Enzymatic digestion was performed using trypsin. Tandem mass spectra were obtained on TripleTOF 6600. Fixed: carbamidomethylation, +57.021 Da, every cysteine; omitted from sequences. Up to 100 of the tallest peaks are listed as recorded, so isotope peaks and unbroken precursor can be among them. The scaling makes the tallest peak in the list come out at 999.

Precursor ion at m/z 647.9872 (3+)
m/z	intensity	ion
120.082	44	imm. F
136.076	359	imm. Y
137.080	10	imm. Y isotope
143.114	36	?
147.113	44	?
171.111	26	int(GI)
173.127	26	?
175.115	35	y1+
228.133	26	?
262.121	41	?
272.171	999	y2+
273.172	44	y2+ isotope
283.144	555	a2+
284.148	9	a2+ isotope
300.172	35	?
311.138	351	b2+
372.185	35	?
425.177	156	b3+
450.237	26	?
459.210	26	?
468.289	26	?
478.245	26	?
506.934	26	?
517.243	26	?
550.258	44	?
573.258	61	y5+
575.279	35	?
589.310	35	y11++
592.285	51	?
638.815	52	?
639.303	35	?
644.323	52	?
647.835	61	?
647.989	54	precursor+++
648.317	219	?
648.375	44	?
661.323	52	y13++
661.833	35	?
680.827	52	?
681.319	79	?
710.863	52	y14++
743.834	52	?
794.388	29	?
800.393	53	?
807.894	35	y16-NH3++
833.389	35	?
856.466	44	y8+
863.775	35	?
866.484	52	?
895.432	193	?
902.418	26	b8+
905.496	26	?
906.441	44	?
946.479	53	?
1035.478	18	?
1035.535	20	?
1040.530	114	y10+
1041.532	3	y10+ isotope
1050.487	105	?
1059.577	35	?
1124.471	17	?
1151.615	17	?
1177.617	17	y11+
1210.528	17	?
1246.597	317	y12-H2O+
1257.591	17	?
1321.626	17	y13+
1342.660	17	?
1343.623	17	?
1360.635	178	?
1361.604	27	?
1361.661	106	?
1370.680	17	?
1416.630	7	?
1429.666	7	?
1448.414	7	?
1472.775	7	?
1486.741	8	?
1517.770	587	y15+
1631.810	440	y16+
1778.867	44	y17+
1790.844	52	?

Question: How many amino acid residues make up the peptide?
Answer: Residues: 18.

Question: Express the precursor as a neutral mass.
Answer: 1940.940 Da, which is the difference m/z − 1.00728 multiplied by 3.

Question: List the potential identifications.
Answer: YFNPVGSHPSGIIGEDPR, confident, 99%

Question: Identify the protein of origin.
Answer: UDP-glucose 4-epimerase (CEY00_Acc15575, A0A2R6QN19), residues 181 to 198.

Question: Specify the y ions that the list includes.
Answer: y1, y2, y5, y8, y10, y11, y13, y14, y15, y16 and y17.